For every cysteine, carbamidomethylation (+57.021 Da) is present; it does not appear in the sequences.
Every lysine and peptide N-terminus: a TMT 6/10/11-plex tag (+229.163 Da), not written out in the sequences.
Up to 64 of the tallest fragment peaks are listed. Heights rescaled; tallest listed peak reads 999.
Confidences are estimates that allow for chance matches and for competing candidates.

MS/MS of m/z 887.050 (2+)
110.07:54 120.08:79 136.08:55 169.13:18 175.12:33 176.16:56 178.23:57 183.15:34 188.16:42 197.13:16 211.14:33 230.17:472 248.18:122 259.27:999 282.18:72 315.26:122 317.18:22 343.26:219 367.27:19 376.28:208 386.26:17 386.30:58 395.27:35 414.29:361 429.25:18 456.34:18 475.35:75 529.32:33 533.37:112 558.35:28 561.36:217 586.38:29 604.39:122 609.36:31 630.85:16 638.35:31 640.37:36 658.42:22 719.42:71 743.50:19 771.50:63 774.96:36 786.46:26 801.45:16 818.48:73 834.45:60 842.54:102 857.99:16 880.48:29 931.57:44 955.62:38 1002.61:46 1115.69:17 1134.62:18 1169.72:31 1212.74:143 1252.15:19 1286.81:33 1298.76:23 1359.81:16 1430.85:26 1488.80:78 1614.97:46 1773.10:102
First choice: LAFPLAIVDEVK
Confidence: 0.99
Competing matches: none
Modified residues: only the fixed ones
Elemental formula: C79[13C]8H143N15[15N]2O21
Calculated monoisotopic mass: 1772.0854 Da
Share of listed intensity explained: 61%
Backbone bonds with an ion: 11 of 11
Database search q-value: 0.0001
Protein match: Probable NADH-dependent flavin oxidoreductase YqiG (yqiG, P54524)
Protein positions: 199-210
Species: Bacillus subtilis
Fragment ions: F immonium = 120.08 | internal-PL-CO = 183.15 | internal-PL = 211.14 | intact tag = 230.17 | internal-PLA = 282.18 | a1 = 315.26 | b1 = 343.26 | y1 = 376.28 | a2 = 386.30 | internal-PLAI = 395.27 | b2 = 414.29 | internal-AFPL = 429.25 | y2 = 475.35 | a3 = 533.37 | y8(2+) = 558.35 | b3 = 561.36 | y3-H2O = 586.38 | y3 = 604.39 | internal-PLAIVD = 609.36 | b4 = 658.42 | y4 = 719.42 | a5 = 743.50 | b5 = 771.50 | y5 = 818.48 | b6 = 842.54 | y6 = 931.57 | b7 = 955.62 | y7 = 1002.61 | y8 = 1115.69 | b9 = 1169.72 | y9 = 1212.74 | b10 = 1298.76 | y10 = 1359.81 | y11 = 1430.85 | p = 1773.10

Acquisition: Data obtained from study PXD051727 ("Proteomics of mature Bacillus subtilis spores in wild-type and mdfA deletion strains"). Species sampled: Bacillus subtilis PY79. Sample details: strain: PY79; material: mature spores; extract: high pH reversed-phase peptide fraction; fraction: 6. The enzyme used for digestion was trypsin. For these measurements the instrument was Orbitrap Fusion.